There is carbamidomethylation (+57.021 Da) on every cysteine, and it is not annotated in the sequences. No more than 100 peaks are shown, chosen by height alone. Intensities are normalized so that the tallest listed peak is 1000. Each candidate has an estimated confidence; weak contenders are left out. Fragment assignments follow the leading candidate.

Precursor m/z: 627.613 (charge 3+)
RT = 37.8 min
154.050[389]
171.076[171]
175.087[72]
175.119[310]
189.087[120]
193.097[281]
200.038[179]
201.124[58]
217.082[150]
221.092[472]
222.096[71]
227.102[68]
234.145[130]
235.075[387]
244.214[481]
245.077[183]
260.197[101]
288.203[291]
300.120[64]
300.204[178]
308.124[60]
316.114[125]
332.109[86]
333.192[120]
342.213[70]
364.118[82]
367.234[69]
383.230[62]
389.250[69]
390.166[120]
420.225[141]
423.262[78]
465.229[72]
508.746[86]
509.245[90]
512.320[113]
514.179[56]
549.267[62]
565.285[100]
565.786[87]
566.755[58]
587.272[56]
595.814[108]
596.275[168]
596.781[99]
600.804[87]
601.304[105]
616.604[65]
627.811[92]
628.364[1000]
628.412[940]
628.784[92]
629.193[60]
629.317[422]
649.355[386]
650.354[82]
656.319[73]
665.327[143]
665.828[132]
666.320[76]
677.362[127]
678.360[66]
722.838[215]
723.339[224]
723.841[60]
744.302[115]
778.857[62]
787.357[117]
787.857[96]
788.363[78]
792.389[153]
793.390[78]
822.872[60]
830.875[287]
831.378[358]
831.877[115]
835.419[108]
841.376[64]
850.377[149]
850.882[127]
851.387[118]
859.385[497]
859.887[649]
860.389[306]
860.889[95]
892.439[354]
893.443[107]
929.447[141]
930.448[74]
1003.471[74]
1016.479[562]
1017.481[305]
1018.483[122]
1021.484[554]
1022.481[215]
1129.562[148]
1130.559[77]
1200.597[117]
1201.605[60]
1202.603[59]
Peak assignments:
  333.19 y2
  420.23 y3
  549.27 y4
  677.36 y5
  792.39 y6
  929.45 y7
  465.23 y7^2
  1016.48 y8
  508.75 y8^2
  1129.56 y9
  565.29 y9^2
  1200.60 y10
  600.80 y10^2
  665.33 y11^2
  722.84 y12^2
  787.36 y13^2
  830.88 y14^2
  859.39 y15^2
  221.09 b2
  308.12 b3
  656.32 y11-H2O^2
  850.38 y15-H2O^2
  193.10 a2
  316.11 internal-DEA
  332.11 internal-SED
  222.10 b2 iso1
  509.25 y8^2 iso1
  565.79 y9^2 iso1
  601.30 y10^2 iso1
  665.83 y11^2 iso1
  678.36 y5 iso1
  723.34 y12^2 iso1
  723.84 y12^2 iso2
  787.86 y13^2 iso1
  788.36 y13^2 iso2
  793.39 y6 iso1
  831.38 y14^2 iso1
  831.88 y14^2 iso2
  850.88 y15-H2O^2 iso1
  851.39 y15-H2O^2 iso2
  859.89 y15^2 iso1
  860.39 y15^2 iso2
  860.89 y15^2 iso3
  930.45 y7 iso1
  1017.48 y8 iso1
  1018.48 y8 iso2
  1130.56 y9 iso1
  1201.61 y10 iso1
  1202.60 y10 iso2
Suggested sequence: YGSEDEAISHDKESWK - 99%
PTMs: none | Molecular formula: C81H117N21O31 | Calculated monoisotopic mass: 1879.8224 Da | Share of listed intensity explained: 46% | Bond coverage: 14 of 15 | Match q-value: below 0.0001 | Source protein: Thymidine kinase (EHI_177540, A0A8U0WPR2) | Protein's organism: Entamoeba histolytica | Residues the ladder does not order: W15-K16
Likely also present: SM[+15.9949]EGGEPEYIK, 2+, precursor 628.28. Ions: b2 235.08, y2 260.20, b3 364.12, y3 423.26, y5 649.36, y7 835.42, y8 892.44, y9 1021.48

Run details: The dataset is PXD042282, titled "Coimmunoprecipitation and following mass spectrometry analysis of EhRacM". Sample source (organism): Entamoeba histolytica HM-1:IMSS. Sample details: strain: HM-1:IMSS; material: trophozoites; genotype: empty vector (pEhEx-HA mock); treatment: DSP crosslinking; medium: BIS medium; extract: anti-HA co-immunoprecipitation eluate. Protease used: trypsin. Instrument: Orbitrap Fusion Lumos.